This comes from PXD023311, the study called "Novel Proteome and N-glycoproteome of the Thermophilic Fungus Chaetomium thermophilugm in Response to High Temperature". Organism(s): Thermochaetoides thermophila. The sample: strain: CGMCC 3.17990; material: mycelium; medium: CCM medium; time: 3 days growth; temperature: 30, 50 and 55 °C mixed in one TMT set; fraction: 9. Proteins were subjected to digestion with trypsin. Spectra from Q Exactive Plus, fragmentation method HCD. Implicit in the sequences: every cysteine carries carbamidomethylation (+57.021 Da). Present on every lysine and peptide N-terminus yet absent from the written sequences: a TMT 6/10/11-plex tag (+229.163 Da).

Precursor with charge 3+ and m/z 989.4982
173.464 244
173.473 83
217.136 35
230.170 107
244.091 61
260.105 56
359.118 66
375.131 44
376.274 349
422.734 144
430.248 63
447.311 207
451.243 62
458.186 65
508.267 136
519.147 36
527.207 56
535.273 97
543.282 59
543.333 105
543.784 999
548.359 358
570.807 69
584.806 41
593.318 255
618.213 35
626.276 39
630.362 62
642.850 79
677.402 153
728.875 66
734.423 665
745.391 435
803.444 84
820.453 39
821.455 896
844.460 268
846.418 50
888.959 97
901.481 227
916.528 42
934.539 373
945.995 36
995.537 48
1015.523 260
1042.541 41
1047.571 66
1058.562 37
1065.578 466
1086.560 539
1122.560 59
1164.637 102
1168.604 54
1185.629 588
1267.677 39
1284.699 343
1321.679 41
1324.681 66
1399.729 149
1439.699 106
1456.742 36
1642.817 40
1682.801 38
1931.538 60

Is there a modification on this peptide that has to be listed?
Modifications to report: none.

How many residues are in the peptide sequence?
The peptide is 25 residues long.

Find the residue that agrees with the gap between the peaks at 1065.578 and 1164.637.
Subtraction gives 99.059, which matches the residue mass of valine (V) (99.068).

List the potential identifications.
AEISDVGNAVVDGADCVMLSGETAK
Est. probability: 99%

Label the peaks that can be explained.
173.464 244 n/a
173.473 83 n/a
217.136 35 n/a
230.170 107 tag ion
244.091 61 internal DGA
260.105 56 internal CV
359.118 66 internal DGAD
375.131 44 internal DCV
376.274 349 y1
422.734 144 n/a
430.248 63 b2
447.311 207 y2
451.243 62 n/a
458.186 65 n/a
508.267 136 n/a
519.147 36 n/a
527.207 56 n/a
535.273 97 n/a
543.282 59 n/a
543.333 105 b3
543.784 999 n/a
548.359 358 y3
570.807 69 n/a
584.806 41 n/a
593.318 255 n/a
618.213 35 n/a
626.276 39 n/a
630.362 62 b4
642.850 79 n/a
677.402 153 y4
728.875 66 n/a
734.423 665 y5
745.391 435 b5
803.444 84 y6-H2O
820.453 39 n/a
821.455 896 y6
844.460 268 b6
846.418 50 y23+++
888.959 97 n/a
901.481 227 b7
916.528 42 y7-H2O
934.539 373 y7
945.995 36 n/a
995.537 48 n/a
1015.523 260 b8
1042.541 41 n/a
1047.571 66 y8-H2O
1058.562 37 a9
1065.578 466 y8
1086.560 539 b9
1122.560 59 n/a
1164.637 102 y9
1168.604 54 b10-NH3
1185.629 588 b10
1267.677 39 b11-NH3
1284.699 343 b11
1321.679 41 n/a
1324.681 66 y10
1399.729 149 b12
1439.699 106 y11
1456.742 36 b13
1642.817 40 b15
1682.801 38 y14
1931.538 60 n/a